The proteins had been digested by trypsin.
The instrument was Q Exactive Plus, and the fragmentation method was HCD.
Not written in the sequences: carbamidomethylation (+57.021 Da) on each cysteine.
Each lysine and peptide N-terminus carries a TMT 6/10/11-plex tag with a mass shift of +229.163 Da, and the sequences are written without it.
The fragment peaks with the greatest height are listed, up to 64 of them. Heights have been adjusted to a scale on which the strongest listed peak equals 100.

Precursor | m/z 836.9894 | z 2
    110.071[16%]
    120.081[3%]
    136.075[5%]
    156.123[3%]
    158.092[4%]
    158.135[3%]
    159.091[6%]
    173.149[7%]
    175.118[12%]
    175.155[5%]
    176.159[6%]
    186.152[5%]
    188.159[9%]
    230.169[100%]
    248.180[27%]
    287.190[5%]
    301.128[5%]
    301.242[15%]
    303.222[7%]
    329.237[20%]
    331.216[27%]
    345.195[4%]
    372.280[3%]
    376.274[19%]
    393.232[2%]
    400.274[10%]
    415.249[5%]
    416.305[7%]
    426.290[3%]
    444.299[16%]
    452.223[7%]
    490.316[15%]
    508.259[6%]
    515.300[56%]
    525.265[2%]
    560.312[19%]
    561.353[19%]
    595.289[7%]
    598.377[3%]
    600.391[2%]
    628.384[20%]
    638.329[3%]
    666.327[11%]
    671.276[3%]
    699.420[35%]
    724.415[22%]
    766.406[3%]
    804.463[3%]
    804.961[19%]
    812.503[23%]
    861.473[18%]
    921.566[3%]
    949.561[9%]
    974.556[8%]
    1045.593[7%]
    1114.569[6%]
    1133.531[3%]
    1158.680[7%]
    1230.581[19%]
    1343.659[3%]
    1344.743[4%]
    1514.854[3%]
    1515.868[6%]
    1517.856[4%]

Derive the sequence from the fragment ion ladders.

Precursor m/z = 836.9894, charge = 2+, neutral mass = 1671.964 Da.

From a start of water plus a proton (19.018), the y ions read from the C-terminal end:
y1 376.274: +357.256 = K(+229.16)
y2 490.316: +114.042 = N
y3 561.353: +71.037 = A
y4 724.415: +163.062 = Y
y5 861.473: +137.058 = H
y6 974.556: +113.083 = L/I
y7 1045.593: +71.037 = A
y8 1158.680: +113.087 = L/I
y? 1344.743: +186.063 = a mass that would fit W, or A + D, or E + G
The gap from the last y ion to the whole peptide (MH+) is 328.23, which corresponds to V with the terminal +229.16

b ladder, read from the N-terminal end, beginning with a proton (1.007):
b1 329.237: +328.230 = V with the terminal +229.16
b2 400.274: +71.037 = A
b3 515.300: +115.026 = D
b4 628.384: +113.084 = L/I
b5 699.420: +71.036 = A
b6 812.503: +113.083 = L/I
b7 949.561: +137.058 = H

Answer: the peptide is VADIALHYANK, with calculated mass 1671.971 Da. These steps cannot tell L from I.

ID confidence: 99%
What each peak is: 230.169 cleaved tag, 515.300 b3, 699.420 b5, 812.503 b6, 724.415 y4, 329.237 b1, 628.384 b4, 561.353 y3, 376.274 y1, 861.473 y5, 110.071 imm H, 301.242 a1, 490.316 y2, 400.274 b2, 949.561 b7, 974.556 y6, 1158.680 y8, 1045.593 y7, 136.075 imm Y, 301.128 int HY, 1344.743 y10, 921.566 a7, 372.280 a2, 600.391 a4